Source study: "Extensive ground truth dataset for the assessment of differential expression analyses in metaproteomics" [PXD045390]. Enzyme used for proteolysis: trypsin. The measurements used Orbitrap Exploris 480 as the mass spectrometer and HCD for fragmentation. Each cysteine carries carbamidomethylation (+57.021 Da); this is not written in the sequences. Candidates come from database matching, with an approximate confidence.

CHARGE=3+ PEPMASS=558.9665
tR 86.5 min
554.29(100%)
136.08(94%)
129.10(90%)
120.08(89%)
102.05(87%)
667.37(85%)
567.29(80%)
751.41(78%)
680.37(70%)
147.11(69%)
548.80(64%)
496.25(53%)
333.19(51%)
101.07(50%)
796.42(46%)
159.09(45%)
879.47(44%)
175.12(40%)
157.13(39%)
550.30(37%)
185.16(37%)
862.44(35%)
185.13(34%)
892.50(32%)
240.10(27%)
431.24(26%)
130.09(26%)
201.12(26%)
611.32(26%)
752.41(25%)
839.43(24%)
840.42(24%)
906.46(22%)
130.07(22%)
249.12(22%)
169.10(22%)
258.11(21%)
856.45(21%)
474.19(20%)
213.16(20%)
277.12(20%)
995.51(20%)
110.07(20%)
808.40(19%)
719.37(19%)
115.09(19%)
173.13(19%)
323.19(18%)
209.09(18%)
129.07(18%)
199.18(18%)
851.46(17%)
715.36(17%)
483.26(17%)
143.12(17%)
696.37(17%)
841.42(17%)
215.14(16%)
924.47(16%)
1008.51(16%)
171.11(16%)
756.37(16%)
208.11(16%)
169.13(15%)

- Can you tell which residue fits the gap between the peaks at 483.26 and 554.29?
  The residue mass of alanine (A) is 71.04, which matches the gap of 71.03.

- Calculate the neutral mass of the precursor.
  1673.878 Da = 3 × (m/z − 1.00728).

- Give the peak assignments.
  [(101.07, "imm Q"), (102.05, "imm E"), (129.10, "y1-H2O"), (130.09, "y1-NH3"), (136.08, "imm Y"), (147.11, "y1"), (157.13, "int. AL-CO"), (159.09, "imm W"), (169.10, "b2"), (185.13, "int. AL"), (240.10, "int. EQ-H2O"), (258.11, "int. EQ"), (333.19, "y2"), (483.26, "b5"), (496.25, "y3"), (554.29, "b6"), (567.29, "y4"), (667.37, "b7"), (680.37, "y5"), (751.41, "y6"), (756.37, "b14-NH3++"), (796.42, "b8"), (862.44, "y7-NH3"), (879.47, "y7"), (906.46, "b9-H2O"), (924.47, "b9"), (995.51, "b10"), (1008.51, "y8")]

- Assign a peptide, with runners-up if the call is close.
  APKGEALEQAIAYWK
Probability correct: 0.99

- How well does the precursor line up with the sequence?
  Theory gives m/z 558.9665; the error is then 0.0 ppm.